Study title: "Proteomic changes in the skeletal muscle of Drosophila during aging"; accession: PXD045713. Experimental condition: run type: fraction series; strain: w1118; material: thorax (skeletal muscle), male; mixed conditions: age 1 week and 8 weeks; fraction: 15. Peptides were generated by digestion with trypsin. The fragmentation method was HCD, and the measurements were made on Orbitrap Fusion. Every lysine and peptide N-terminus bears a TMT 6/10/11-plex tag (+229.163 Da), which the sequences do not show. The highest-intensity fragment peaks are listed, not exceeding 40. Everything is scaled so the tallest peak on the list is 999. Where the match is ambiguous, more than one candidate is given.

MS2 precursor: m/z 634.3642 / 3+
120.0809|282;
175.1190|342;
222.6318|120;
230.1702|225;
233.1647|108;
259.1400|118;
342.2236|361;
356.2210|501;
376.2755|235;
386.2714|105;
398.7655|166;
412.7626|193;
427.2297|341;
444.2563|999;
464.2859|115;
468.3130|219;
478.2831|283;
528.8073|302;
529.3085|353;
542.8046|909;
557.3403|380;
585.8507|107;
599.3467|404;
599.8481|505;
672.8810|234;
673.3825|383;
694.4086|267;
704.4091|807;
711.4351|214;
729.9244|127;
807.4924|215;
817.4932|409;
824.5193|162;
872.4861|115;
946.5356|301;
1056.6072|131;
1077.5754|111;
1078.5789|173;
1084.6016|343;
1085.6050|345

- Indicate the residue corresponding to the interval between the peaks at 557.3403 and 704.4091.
  Observed difference: 147.0688. Matching residue: phenylalanine (F). Residue mass: 147.0684.

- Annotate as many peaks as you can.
  120.0809 (Imm-F), 175.1190 (y1), 222.6318 (y4^2+), 230.1702 (whole tag), 259.1400 (y2-NH3), 356.2210 (b4^2+), 386.2714 (b1), 412.7626 (b5^2+), 427.2297 (y4-NH3), 444.2563 (y4), 468.3130 (b2-NH3), 478.2831 (b6^2+), 542.8046 (b7^2+), 557.3403 (y5), 599.3467 (b8^2+), 599.8481 (b8^2+ iso1), 672.8810 (b9^2+), 673.3825 (b9^2+ iso1), 694.4086 (b4-NH3), 704.4091 (y6), 711.4351 (b4), 807.4924 (b5-NH3), 817.4932 (y7), 824.5193 (b5), 946.5356 (y8), 1056.6072 (a7), 1077.5754 (y9), 1084.6016 (b7), 1085.6050 (b7 iso1)

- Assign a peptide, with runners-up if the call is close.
  RVPELMEIFLPATR, probability 90%